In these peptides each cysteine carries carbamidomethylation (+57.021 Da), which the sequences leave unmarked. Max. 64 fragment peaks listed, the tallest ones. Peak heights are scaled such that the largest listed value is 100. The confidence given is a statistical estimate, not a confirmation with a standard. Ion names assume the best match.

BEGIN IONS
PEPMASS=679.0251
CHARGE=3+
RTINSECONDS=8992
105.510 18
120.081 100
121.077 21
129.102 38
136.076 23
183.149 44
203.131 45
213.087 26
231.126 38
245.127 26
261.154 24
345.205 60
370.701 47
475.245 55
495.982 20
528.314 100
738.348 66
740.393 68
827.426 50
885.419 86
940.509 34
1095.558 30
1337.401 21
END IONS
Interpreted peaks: 261.154 = y2 +NK, 528.314 = y5 +PAV, 740.393 = y7 +PD, 370.701 = y7^2+, 827.426 = y8 +S, 940.509 = y9 +L, 738.348 = b6, 885.419 = b7 +F, 1095.558 = b9 +PI, 129.102 = y1-18, 213.087 = int. PD, 245.127 = int. FP, 120.081 = immonium F, 136.076 = immonium Y
Proposed peptide: KYSEMVFPILSPDPAVNK
Match confidence: strong
PTMs: none
Chemical formula: C94H147N21O27S
Precursor error: +1.9 ppm
Intensity explained: 69%
Cleavages seen: 7 of 17
Order not fixed by the main ion series: K1-V6, P8-I9, P12-D13, P14-V16, N17-K18

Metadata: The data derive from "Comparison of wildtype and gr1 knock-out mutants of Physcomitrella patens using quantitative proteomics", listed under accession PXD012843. Sample: Physcomitrium patens. Experimental condition: material: protonema; treatment: low light; mixed genotypes: wild type background (plastid roGFP2 sensor line) and gr1 knockout. Digestion of the proteins employed trypsin. Instrument = Q Exactive; fragmentation = HCD.